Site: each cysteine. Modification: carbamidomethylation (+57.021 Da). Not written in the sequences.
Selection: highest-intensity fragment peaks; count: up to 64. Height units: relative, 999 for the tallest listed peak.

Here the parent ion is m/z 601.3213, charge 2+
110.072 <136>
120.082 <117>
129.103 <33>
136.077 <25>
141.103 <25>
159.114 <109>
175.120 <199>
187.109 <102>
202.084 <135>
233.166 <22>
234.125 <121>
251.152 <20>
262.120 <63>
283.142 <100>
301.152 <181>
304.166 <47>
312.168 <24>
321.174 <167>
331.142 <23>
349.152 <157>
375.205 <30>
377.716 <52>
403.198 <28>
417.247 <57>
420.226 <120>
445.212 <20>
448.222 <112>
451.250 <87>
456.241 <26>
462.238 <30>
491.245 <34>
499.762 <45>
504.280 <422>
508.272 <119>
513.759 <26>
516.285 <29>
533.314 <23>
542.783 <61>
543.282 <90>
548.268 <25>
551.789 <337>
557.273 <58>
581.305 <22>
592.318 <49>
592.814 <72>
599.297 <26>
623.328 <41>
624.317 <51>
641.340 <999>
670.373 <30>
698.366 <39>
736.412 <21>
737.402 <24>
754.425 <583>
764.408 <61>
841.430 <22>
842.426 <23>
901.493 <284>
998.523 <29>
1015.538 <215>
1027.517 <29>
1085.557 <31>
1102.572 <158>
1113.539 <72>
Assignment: VSNFLHSLER
Chance of being right: 99%
Modified residues: none; Elemental formula: C53H84N16O16; Monoisotopic mass: 1200.6251 Da; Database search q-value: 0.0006; Observed mass: 1200.628 Da; Order taken from the database: none
Assignments:
110.072,immonium H
120.082,immonium F
159.114,a2
175.120,y1
187.109,b2
202.084,internal-SN
234.125,internal-NF-CO
251.152,internal-LH
262.120,internal-NF
283.142,b3-H2O
301.152,b3
304.166,y2
312.168,y5-H2O^2
321.174,y5^2
331.142,internal-SNF-H2O
349.152,internal-SNF
375.205,internal-NFL
377.716,y6^2
417.247,y3
420.226,a4
448.222,b4
451.250,y7^2
462.238,internal-SNFL
499.762,y8-NH3^2
504.280,y4
508.272,y8^2
542.783,y9-H2O^2
551.789,y9^2
592.318,precursor-H2O^2
592.814,precursor-NH3^2
623.328,y5-H2O
624.317,y5-NH3
641.340,y5
670.373,a6
698.366,b6
736.412,y6-H2O
737.402,y6-NH3
754.425,y6
901.493,y7
1015.538,y8
1027.517,b9
1102.572,y9

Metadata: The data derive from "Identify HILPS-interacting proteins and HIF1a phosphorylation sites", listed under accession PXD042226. The analysed material came from Homo sapiens. The peptides come from proteins digested with trypsin. How were the spectra acquired? On Q Exactive, using HCD.